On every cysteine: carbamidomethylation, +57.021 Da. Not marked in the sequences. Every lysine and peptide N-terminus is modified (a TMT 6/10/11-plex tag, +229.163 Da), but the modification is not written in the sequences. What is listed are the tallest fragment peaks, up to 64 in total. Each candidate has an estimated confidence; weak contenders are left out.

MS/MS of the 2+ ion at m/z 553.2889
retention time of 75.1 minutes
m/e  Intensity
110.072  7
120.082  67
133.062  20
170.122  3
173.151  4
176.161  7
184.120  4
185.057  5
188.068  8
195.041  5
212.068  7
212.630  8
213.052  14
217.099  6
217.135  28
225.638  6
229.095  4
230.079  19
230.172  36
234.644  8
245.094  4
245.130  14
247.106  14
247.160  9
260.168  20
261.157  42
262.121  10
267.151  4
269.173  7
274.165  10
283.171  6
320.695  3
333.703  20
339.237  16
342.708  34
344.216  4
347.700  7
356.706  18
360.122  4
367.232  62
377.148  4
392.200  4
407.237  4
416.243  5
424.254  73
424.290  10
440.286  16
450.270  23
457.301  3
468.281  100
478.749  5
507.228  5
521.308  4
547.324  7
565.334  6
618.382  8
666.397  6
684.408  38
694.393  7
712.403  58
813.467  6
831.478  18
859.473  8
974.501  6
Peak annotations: {"y1 +N": 133.06, "y2 +N": 247.11, "b1 +H": 367.23, "b2 +T": 468.28, "b3 +P": 565.33, "b4 +F": 712.40, "b4^2+": 356.71, "b5 +F": 859.47, "y2-H2O": 229.10, "y2-NH3": 230.08, "y3-NH3": 377.15, "b2-H2O": 450.27, "b3-H2O": 547.32, "b4-H2O": 694.39, "b4-H2O^2+": 347.70, "b6-NH3^2+": 478.75, "a1": 339.24, "a2": 440.29, "a4": 684.41, "a5": 831.48, "int PF-CO": 217.14, "int PF": 245.13, "int FN": 262.12, "int PFF": 392.20, "immonium H": 110.07, "immonium F": 120.08, "intact tag": 230.17}
Suggested sequence: HTPFFNN (very strong)
Mods: only the fixed ones
Molecular formula: C49[13C]4H73N12[15N]O13
Calculated mass: 1104.5555 Da
Error: +7.0 ppm
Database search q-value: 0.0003
From protein: Elongation factor Tu (tuf, B8G1W4)
Position in protein: 326-332
Taxon: Desulfitobacterium hafniense
Neutral mass: 1104.563 Da
Cleavage: one end was not made by the enzyme
Order not fixed by the main ion series: none

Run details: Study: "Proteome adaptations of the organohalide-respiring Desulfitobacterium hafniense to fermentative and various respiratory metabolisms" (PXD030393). Sample origin: Desulfitobacterium hafniense DCB-2. The sample: strain: DCB-2; material: cells; extract: OFF-Gel peptide fraction; fraction: 09. Proteins were cut into peptides with trypsin. Instrument used: Orbitrap Fusion Lumos. Fragmentation used: HCD.